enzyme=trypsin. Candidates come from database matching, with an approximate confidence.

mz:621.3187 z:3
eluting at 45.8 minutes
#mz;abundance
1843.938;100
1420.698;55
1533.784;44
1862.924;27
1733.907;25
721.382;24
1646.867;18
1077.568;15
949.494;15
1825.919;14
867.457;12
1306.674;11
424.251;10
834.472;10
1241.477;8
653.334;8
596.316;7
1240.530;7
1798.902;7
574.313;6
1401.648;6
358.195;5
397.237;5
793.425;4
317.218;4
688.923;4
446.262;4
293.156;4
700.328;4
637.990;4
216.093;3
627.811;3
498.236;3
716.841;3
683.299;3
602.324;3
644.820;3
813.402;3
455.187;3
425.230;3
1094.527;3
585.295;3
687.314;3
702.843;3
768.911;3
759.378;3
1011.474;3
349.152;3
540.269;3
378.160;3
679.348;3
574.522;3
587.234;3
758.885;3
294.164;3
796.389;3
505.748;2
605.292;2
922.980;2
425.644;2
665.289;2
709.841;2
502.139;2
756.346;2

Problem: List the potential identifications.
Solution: QSIIDNNKDLFQEGIK
Reliability: firm

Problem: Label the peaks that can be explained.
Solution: {"317.218": "y3", "424.251": "b4-H2O", "446.262": "y4", "505.748": "b9-H2O^2", "540.269": "b5-NH3", "574.313": "y5", "596.316": "y10^2", "644.820": "b11^2", "653.334": "y11^2", "721.382": "y6", "758.885": "y13-NH3^2", "834.472": "y7", "867.457": "y15^2", "949.494": "y8", "1011.474": "b9-NH3", "1420.698": "y12", "1533.784": "y13", "1646.867": "y14", "1733.907": "y15"}

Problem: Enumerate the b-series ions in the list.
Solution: b11.

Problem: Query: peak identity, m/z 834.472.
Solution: For m/z 834.472, the assignment is y7: the last 7 residues (LFQEGIK), charge 1+.

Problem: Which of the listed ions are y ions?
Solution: y3, y4, y5, y6, y7, y8, y10, y11, y12, y13, y14 and y15.

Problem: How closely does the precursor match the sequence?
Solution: A theoretical m/z of 621.3267 puts the error at -12.8 ppm.